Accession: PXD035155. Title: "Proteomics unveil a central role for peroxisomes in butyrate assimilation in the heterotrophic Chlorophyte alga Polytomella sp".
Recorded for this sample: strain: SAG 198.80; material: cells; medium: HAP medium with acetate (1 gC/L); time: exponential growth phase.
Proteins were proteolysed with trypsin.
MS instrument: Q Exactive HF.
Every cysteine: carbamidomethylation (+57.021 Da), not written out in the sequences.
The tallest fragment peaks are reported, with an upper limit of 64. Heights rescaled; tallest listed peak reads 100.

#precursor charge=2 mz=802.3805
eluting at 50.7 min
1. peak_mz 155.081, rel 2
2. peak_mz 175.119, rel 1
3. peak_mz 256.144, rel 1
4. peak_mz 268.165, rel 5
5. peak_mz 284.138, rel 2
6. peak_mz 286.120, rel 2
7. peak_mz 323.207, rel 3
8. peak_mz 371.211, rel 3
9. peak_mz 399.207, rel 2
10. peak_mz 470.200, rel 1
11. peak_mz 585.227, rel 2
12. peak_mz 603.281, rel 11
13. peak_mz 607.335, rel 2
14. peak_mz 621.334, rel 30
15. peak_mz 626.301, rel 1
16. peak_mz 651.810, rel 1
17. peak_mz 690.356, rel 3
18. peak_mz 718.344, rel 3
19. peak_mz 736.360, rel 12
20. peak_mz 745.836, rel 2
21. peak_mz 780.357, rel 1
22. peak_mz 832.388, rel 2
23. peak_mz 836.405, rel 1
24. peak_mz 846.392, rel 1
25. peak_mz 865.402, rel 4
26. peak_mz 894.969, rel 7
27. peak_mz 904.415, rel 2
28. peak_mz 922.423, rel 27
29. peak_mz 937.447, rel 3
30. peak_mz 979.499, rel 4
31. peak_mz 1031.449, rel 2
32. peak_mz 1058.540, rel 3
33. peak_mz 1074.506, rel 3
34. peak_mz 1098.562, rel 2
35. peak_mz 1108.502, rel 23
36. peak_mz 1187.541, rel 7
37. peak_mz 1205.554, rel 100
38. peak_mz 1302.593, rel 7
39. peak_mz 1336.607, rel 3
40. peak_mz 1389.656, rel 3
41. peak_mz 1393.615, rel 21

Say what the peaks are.
y1 = 175.119, y5 = 621.334, y6 = 736.360, y7 = 865.402, y8 = 922.423, y9 = 1108.502, y10 = 1205.554, y10 2+ = 603.281, y12 = 1393.615, y13 2+ = 745.836, b3 = 268.165, b4 = 399.207, y6-H2O = 718.344, y8-H2O = 904.415, y10-H2O = 1187.541, a4 = 371.211, int(PG) = 155.081, int(PW-CO) = 256.144, int(PW) = 284.138, int(PGM) = 286.120, int(PWGE) = 470.200, int(PWGEN(deam)) = 585.227

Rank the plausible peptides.
LPGMPWGEN(deam)GLFER [near certain, 99%]